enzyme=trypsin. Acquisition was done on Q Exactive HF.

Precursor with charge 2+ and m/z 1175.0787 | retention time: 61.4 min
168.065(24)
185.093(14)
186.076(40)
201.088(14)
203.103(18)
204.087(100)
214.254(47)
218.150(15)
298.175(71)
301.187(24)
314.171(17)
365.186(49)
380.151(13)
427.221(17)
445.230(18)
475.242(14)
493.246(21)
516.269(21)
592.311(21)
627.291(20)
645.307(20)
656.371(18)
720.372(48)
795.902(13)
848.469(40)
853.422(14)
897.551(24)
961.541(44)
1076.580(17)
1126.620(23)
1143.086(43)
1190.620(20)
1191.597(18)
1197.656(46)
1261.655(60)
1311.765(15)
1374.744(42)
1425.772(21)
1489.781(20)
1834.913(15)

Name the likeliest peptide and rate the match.
TTLEAENTDLANDLKQVQM[+15.9949]AK
Probability: 0.99
Not ruled out: -

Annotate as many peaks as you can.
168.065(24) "unknown"
185.093(14) "b2-H2O"
186.076(40) "unknown"
201.088(14) "internal-EA"
203.103(18) "b2"
204.087(100) "unknown"
214.254(47) "unknown"
218.150(15) "y2"
298.175(71) "b3-H2O"
301.187(24) "y3-CH4SO"
314.171(17) "internal-LEA"
365.186(49) "y3"
380.151(13) "unknown"
427.221(17) "b4-H2O"
445.230(18) "b4"
475.242(14) "unknown"
493.246(21) "y4"
516.269(21) "b5"
592.311(21) "y5"
627.291(20) "b6-H2O"
645.307(20) "b6"
656.371(18) "y6-CH4SO"
720.372(48) "y6"
795.902(13) "y14++"
848.469(40) "y7"
853.422(14) "unknown"
897.551(24) "y8-CH4SO"
961.541(44) "y8"
1076.580(17) "y9"
1126.620(23) "y10-CH4SO"
1143.086(43) "precursor-CH4SO++"
1190.620(20) "y10"
1191.597(18) "unknown"
1197.656(46) "y11-CH4SO"
1261.655(60) "y11"
1311.765(15) "unknown"
1374.744(42) "y12"
1425.772(21) "y13-CH4SO"
1489.781(20) "y13"
1834.913(15) "unknown"